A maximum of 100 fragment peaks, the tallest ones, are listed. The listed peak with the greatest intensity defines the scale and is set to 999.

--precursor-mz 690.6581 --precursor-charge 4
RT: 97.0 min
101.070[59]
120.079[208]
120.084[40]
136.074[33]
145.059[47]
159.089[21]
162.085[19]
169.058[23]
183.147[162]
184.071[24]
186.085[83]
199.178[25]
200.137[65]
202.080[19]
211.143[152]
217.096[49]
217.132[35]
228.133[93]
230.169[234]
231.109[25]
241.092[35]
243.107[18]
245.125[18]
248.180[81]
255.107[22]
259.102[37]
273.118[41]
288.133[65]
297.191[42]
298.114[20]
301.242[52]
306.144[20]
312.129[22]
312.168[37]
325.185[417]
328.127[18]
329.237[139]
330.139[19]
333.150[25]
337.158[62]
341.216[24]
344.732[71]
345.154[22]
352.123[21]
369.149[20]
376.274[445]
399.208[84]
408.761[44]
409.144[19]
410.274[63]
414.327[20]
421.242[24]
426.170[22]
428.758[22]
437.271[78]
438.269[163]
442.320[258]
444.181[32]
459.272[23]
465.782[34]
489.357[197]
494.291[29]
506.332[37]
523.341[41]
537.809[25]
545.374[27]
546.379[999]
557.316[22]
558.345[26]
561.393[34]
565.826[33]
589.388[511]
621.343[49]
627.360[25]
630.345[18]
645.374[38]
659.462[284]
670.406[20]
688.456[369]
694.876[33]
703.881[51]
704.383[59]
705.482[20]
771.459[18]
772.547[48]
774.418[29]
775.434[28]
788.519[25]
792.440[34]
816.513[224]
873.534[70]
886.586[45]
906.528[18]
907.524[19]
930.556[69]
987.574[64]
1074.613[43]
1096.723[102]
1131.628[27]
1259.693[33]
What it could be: {"(tmt)-VIFVQGGGSGQFSAVPLNLIGLK(tmt)": 0.99}
Modifications: a TMT 6/10/11-plex tag on the N-terminus and a TMT 6/10/11-plex tag on K23
Molecular formula: C123[13C]8H213N29[15N]2O33
Error: -4.3 ppm
Bonds covered: 18 of 22
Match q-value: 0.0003
Neutral mass: 2758.603 Da
Explained peaks: 546.38 is y3 | 589.39 is b3 | 376.27 is y1 | 325.19 is int(PLN) | 688.46 is b4 | 659.46 is y4 | 442.32 is b2 | 230.17 is whole tag | 816.51 is b5 | 120.08 is imm F | 489.36 is y2 | 438.27 is int(PLNL) | 183.15 is int(PL-CO) | 211.14 is int(PL) | 329.24 is b1 | 1096.72 is y8 | 228.13 is int(VQ) | 186.09 is int(QG) | 873.53 is b6 | 930.56 is b7 | 288.13 is int(FSA-H2O) | 200.14 is int(VQ-CO) | 987.57 is b8 | 101.07 is imm Q | 301.24 is a1 | 772.55 is y5 | 145.06 is int(GS) | 886.59 is y6 | 1074.61 is b9 | 273.12 is int(SGQ) | 259.10 is int(GGGS) | 561.39 is a3 | 1259.69 is b11 | 1131.63 is b10 | 788.52 is a5 | 341.22 is int(LNL) | 184.07 is int(GGS-H2O) | 255.11 is int(SGQ-H2O) | 414.33 is a2 | 306.14 is int(FSA) | 202.08 is int(GGS) | 330.14 is int(GSGQ) | 243.11 is int(QGG) | 906.53 is y16-H2O++

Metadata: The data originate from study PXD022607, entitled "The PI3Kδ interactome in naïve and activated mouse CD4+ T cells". Species of origin: Mus musculus. Experimental condition: material: CD4+ T cell blasts; extract: streptavidin affinity purification; mixed: p110δ-AviTag vs control pull-down, unstimulated vs TCR-stimulated. Digestion was done with trypsin. MS2 spectra: HCD, acquired on Q Exactive Plus.